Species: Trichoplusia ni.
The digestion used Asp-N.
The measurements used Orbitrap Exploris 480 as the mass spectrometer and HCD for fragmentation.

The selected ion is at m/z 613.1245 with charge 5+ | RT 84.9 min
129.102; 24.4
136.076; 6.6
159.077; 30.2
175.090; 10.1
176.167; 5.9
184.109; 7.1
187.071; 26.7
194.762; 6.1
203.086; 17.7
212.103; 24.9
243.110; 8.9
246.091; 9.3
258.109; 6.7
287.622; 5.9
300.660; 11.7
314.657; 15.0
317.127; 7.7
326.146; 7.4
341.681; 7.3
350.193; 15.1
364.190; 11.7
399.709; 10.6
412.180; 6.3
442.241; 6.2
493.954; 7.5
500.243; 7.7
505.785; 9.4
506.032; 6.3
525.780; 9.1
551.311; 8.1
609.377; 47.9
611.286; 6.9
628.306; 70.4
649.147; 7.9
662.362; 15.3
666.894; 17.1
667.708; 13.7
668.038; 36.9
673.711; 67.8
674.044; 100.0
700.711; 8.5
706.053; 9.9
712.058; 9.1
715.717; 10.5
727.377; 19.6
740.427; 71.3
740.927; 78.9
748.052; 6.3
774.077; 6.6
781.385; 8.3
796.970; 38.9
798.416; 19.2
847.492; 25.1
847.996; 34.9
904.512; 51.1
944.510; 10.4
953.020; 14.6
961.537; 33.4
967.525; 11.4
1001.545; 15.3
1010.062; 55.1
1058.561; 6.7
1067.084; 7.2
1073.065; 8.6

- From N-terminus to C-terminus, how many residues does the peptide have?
  Peptide length = 27 residues.

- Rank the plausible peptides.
  DAAKNQVAMNPNNTIFDAKRLIGRKFE (secure)

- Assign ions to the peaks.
  - 609.377: y10++
- 666.894: y11++
- 740.427: y12++
- 493.954: y12+++
- 796.970: y13++
- 847.492: y14++
- 904.512: y15++
- 961.537: y16++
- 1010.062: y17++
- 673.711: y17+++
- 1067.084: y18++
- 187.071: b2+
- 258.109: b3+
- 500.243: b5+
- 628.306: b6+
- 314.657: b6++
- 727.377: b7+
- 364.190: b7++
- 798.416: b8+
- 399.709: b8++
- 953.020: y16-NH3++
- 1001.545: y17-NH3++
- 1058.561: y18-NH3++
- 611.286: b6-NH3+
- 781.385: b8-NH3+
- 159.077: a2+
- 175.090: internal-AM-CO
- 184.109: internal-NP-CO
- 203.086: internal-AM
- 212.103: internal-NP
- 243.110: internal-NQ
- 246.091: internal-MN
- 317.127: internal-AMN
- 326.146: internal-NPN
- 442.241: internal-AKNQ
- 674.044: y17+++ isotope
- 740.927: y12++ isotope
- 847.996: y14++ isotope

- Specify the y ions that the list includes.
  y10, y11, y12, y13, y14, y15, y16, y17 and y18.